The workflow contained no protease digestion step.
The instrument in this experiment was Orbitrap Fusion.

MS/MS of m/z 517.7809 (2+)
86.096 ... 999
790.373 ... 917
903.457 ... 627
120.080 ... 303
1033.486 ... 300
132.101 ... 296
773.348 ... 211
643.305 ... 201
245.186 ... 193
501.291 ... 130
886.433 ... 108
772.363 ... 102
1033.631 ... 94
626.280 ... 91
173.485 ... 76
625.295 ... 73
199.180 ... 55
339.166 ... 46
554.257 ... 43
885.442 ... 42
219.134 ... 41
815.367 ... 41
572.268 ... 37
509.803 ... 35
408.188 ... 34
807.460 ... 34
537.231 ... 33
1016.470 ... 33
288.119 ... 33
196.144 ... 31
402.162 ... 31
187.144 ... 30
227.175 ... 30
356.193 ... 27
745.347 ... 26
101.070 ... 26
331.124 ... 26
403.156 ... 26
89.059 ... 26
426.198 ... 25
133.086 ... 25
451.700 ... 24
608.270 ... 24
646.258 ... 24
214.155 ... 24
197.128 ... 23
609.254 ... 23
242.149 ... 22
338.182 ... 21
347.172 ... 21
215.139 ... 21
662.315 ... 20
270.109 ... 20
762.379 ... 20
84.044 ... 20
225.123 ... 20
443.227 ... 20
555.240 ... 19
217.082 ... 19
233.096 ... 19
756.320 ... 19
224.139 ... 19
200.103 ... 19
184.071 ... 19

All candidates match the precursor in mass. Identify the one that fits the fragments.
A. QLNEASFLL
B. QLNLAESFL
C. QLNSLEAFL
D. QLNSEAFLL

Option D.

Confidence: almost certain, 99%
Annotated peaks: 84.044: imm(E-H2O) | 86.096: imm(L/I) | 101.070: a1 | 120.080: imm(F) | 132.101: y1 | 214.155: a2 | 217.082: int(SE) | 224.139: b2-H2O | 225.123: b2-NH3 | 227.175: y2-H2O | 242.149: b2 | 245.186: y2 | 270.109: int(SEA-H2O) | 288.119: int(SEA) | 331.124: int(NSE) | 338.182: b3-H2O | 339.166: b3-NH3 | 356.193: b3 | 402.162: int(NSEA) | 426.198: b4-NH3 | 443.227: b4 | 554.257: b5-H2O | 555.240: b5-NH3 | 572.268: b5 | 625.295: b6-H2O | 626.280: b6-NH3 | 643.305: b6 | 762.379: a7 | 772.363: b7-H2O | 773.348: b7-NH3 | 790.373: b7 | 885.442: b8-H2O | 886.433: b8-NH3 | 903.457: b8